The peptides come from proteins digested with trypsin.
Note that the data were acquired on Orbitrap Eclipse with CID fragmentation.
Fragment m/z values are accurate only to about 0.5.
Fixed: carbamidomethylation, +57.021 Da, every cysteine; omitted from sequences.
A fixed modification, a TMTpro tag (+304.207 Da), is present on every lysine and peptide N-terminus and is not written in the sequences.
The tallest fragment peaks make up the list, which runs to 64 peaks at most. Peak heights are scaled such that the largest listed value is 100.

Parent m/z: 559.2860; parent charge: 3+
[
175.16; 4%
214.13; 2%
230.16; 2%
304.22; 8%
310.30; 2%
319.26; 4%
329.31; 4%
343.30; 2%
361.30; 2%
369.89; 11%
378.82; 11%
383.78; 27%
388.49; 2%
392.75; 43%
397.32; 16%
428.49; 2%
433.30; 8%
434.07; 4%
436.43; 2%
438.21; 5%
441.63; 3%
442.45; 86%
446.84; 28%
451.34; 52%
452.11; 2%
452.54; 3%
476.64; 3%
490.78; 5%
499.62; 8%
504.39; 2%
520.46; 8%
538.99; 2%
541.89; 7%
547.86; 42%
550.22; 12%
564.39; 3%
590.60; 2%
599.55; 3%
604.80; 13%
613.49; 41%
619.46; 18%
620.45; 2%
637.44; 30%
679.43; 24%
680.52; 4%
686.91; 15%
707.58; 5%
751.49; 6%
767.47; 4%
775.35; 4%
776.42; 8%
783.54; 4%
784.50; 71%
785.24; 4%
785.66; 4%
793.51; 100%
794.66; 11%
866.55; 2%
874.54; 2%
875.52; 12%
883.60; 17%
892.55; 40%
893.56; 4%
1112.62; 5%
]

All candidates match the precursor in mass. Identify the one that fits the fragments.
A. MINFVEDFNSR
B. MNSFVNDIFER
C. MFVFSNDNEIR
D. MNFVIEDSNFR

Which one? B, MNSFVNDIFER.

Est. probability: 99%
Assignments: 793.51 = y6 | 442.45 = b5^2 | 784.50 = b4 | 451.34 = y3 | 392.75 = b4^2 | 547.86 = b7-H2O^2 | 613.49 = b8^2 | 892.55 = y7 | 637.44 = b3 | 446.84 = y7^2 | 679.43 = y5 | 619.46 = b3-H2O | 883.60 = b5 | 397.32 = y6^2 | 686.91 = b9^2 | 875.52 = y7-NH3 | 794.66 = y6 iso1 | 520.46 = y8^2 | 499.62 = b6^2 | 776.42 = y6-NH3 | 304.22 = y2 | 751.49 = b10^2 | 1112.62 = b7 | 767.47 = b4-NH3 | 893.56 = y7 iso1 | 680.52 = y5 iso1 | 175.16 = y1 | 564.39 = y4 | 436.43 = b1 | 866.55 = b5-NH3 | 874.54 = y7-H2O